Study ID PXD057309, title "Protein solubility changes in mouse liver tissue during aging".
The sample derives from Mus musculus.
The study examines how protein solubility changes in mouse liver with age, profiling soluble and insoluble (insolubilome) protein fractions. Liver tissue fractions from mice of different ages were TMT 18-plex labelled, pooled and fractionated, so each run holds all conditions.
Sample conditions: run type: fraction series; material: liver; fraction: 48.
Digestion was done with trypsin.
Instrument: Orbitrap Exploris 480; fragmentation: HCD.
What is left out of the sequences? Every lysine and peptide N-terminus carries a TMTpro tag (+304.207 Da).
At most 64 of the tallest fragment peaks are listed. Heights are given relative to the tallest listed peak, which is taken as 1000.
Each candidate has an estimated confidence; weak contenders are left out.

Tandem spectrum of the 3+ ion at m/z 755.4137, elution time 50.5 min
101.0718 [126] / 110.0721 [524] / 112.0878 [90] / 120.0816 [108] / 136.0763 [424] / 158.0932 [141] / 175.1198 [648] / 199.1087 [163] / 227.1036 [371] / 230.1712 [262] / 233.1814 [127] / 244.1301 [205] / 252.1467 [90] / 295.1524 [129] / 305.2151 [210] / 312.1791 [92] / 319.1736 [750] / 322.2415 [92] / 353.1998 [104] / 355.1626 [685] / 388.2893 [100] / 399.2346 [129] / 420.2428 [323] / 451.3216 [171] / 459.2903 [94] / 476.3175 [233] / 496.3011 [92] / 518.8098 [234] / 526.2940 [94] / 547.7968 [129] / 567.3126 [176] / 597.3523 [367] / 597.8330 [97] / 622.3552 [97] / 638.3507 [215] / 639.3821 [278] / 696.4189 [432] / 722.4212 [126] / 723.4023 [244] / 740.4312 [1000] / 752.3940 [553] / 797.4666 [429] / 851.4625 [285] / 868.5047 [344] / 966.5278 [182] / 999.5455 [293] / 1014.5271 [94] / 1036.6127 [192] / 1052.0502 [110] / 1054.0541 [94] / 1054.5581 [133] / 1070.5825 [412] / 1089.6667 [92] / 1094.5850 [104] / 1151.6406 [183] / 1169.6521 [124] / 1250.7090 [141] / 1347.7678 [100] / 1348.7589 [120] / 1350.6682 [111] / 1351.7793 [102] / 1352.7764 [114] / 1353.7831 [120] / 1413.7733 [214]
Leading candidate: DFANVYVDAVKDSGR (prob. 0.99)
PTMs: only the fixed ones
Calculated monoisotopic mass: 2263.2094 Da
Mass error: +4.4 ppm
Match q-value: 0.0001
From protein: Apolipoprotein A-I (Apoa1, Q00623)
Position in protein: 36-50
Measured neutral mass: 2263.219 Da
Marked peaks:
- 112.0878: immonium R-NH3
- 120.0816: immonium F
- 136.0763: immonium Y
- 158.0932: y1-NH3
- 175.1198: y1
- 305.2151: whole tag
- 319.1736: y3
- 420.2428: b1
- 518.8098: y7²⁺
- 567.3126: b2
- 638.3507: b3
- 752.3940: b4
- 851.4625: b5
- 1014.5271: b6
- 1036.6127: y7
- 1151.6406: y8
- 1250.7090: y9
- 1413.7733: y10